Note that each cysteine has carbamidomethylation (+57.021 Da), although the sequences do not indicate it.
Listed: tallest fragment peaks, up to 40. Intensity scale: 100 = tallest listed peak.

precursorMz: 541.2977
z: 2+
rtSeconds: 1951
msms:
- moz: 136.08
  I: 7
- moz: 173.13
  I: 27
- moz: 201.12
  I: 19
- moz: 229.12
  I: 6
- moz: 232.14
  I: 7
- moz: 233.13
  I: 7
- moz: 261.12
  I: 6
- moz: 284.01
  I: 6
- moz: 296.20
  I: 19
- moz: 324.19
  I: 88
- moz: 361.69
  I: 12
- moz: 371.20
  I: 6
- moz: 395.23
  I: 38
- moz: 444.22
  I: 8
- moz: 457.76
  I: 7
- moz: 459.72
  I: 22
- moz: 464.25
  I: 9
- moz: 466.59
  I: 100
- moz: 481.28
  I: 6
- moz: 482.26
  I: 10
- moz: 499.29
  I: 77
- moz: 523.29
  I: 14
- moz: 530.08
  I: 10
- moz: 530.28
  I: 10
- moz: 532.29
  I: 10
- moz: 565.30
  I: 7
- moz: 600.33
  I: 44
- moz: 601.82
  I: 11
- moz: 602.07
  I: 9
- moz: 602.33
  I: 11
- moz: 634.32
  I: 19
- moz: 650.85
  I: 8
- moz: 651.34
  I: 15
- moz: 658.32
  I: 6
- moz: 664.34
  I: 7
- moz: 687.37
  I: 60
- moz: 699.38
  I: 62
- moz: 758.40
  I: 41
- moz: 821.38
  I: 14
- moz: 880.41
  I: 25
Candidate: [-17.0265]-QLVASTPPASK - probable
Molecular formula: C48H80N12O16; Theoretical neutral mass: 1080.5815 Da; Mass error: -0.6 ppm; Intensity explained: 48%; Bonds covered: 4 of 10; Species: Homo sapiens; Order not shown by the fragments: Q1-V3, P7-K11
Explained peaks: b3 324.19 | y5 499.29 | y7 687.37 | y6 600.33 | y8 758.40 | b4 395.23 | a3 296.20 | b5 482.26 | parent-H2O^2 532.29 | b5-H2O 464.25 | b6-H2O 565.30 | y8-NH3^2 371.20 | y5-H2O 481.28

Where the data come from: Sample from Homo sapiens. Note that fragmentation was by HCD.